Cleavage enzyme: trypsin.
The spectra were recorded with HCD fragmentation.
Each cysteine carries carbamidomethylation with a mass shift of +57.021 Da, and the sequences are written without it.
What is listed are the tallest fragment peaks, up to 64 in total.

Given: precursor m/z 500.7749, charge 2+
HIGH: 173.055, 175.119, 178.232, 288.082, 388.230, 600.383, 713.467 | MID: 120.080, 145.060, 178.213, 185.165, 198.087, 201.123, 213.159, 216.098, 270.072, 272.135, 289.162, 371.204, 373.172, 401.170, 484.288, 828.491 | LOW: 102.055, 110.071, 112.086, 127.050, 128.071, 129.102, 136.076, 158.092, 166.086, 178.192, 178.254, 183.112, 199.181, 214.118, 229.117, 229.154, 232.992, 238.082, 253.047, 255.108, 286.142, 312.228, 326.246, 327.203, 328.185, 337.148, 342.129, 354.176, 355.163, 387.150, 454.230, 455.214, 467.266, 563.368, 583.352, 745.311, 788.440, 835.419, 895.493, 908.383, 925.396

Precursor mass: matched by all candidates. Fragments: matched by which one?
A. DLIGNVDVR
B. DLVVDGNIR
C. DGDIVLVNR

Candidate C: DGDIVLVNR.

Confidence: 99%
Fragment ions: 175.12 y1; 289.16 y2; 388.23 y3; 600.38 y5; 713.47 y6; 828.49 y7; 173.06 b2; 288.08 b3; 401.17 b4; 158.09 y1-NH3; 272.14 y2-NH3; 371.20 y3-NH3; 484.29 y4-NH3; 583.35 y5-NH3; 270.07 b3-H2O; 145.06 a2; 373.17 a4; 185.17 int(IV-CO); 201.12 int(DI-CO); 213.16 int(IV); 214.12 int(VN); 229.12 int(DI); 286.14 int(GDI); 312.23 int(VLV); 326.25 int(IVL); 327.20 int(LVN); 328.19 int(DIV); 112.09 imm R-NH3